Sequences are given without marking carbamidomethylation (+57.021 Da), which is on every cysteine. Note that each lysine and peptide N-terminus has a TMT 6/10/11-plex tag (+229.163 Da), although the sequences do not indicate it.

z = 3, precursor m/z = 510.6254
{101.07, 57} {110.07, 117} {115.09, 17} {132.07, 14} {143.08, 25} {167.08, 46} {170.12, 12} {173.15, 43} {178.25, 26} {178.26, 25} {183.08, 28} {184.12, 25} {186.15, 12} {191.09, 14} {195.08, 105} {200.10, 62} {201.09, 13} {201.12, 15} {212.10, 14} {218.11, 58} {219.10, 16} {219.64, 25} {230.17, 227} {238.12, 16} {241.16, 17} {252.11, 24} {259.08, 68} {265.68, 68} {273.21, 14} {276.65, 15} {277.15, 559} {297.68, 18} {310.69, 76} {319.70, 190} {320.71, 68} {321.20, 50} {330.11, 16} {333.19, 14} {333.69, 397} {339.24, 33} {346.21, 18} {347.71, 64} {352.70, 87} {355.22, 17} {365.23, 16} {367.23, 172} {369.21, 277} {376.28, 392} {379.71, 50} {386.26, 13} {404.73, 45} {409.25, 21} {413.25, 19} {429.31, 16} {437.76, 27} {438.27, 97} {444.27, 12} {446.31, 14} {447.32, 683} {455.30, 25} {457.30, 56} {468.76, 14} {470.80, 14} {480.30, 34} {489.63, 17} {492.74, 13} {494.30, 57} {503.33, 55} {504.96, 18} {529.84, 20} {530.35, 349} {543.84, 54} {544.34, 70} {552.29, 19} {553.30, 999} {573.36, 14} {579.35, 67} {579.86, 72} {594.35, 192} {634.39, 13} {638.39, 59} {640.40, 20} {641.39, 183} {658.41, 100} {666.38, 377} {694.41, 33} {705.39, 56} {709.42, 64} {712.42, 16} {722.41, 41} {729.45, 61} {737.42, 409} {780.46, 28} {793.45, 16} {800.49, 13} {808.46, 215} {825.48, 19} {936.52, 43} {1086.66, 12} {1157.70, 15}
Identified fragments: 376.28: y1+ +K; 447.32: y2+ +A; 594.35: y3+ +M(ox); 297.68: y3++; 722.41: y4+ +Q; 793.45: y5+ +A; 367.23: b1+ +H; 184.12: b1++; 438.27: b2+ +A; 219.64: b2++; 553.30: b3+ +D; 277.15: b3++; 666.38: b4+ +L; 333.69: b4++; 737.42: b5+ +A; 369.21: b5++; 808.46: b6+ +A; 404.73: b6++; 936.52: b7+ +Q; 468.76: b7++; 429.31: y2-H2O+; 530.35: y3-CH4SO+; 265.68: y3-CH4SO++; 658.41: y4-CH4SO+; 705.39: y4-NH3+; 729.45: y5-CH4SO+; 800.49: y6-CH4SO+; 339.24: a1+; 638.39: a4+; 709.42: a5+; 780.46: a6+; 115.09: int AA-CO; 143.08: int AA; 200.10: int AQ; 101.07: Q immonium; 110.07: H immonium; 230.17: intact tag
Proposed peptides:
- HADLAAQM(ox)AK (confidence 99%)
Modifications: oxidation on M8; Chemical formula: C60[13C]8H114N16[15N]2O19S; Theoretical neutral mass: 1528.8437 Da; Precursor mass error: +6.9 ppm; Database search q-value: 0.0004; From protein: Formate C-acetyltransferase (Dhaf_0366, B8G1R0); Protein's organism: Desulfitobacterium hafniense; Observed mass: 1528.854 Da; Order not fixed by the main ion series: none

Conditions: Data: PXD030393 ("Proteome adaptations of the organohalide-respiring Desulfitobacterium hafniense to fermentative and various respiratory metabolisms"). The analysed material came from Desulfitobacterium hafniense DCB-2. Sample details: strain: DCB-2; material: cells; extract: OFF-Gel peptide fraction; fraction: 09. The enzyme used for digestion was trypsin. Fragmentation by HCD; spectra measured on Orbitrap Fusion Lumos.